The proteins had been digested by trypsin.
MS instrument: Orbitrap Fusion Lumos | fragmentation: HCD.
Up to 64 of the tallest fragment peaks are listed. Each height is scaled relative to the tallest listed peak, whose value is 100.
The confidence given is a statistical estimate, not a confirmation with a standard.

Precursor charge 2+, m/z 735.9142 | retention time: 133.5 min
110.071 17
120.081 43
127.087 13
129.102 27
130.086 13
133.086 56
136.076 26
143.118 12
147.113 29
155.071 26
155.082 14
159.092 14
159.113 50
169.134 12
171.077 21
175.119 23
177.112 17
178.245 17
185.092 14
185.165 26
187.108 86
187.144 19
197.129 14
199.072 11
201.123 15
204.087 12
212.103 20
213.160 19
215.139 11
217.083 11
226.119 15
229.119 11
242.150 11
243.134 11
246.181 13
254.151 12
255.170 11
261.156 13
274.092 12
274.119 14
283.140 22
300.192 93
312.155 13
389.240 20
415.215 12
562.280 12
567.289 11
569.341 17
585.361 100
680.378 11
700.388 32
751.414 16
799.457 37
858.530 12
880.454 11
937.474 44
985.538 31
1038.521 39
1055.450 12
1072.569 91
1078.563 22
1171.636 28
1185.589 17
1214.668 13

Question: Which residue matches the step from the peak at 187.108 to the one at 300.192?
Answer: The step is 113.084; leucine or isoleucine (L/I) has residue mass 113.084 and matches it.

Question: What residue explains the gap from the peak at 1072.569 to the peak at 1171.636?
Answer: The separation is 99.067, consistent with valine (V) at residue mass 99.068.

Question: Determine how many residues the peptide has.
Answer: Number of residues: 13.

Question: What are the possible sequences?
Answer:
1. SVLVSWVDPVLEK, 99%

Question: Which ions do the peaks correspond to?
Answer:
mz,ion
147.11,y1 +K
389.24,y3 +LE
585.36,y5 +PV
700.39,y6 +D
799.46,y7 +V
985.54,y8 +W
1072.57,y9 +S
1171.64,y10 +V
187.11,b2 +SV
300.19,b3 +L
129.10,y1-H2O
130.09,y1-NH3
159.11,a2
169.13,internal PV-CO
185.17,internal VL-CO
197.13,internal PV
213.16,internal VL
215.14,internal LE-CO
243.13,internal LE
274.12,internal SW
312.16,internal VDP
159.09,imm W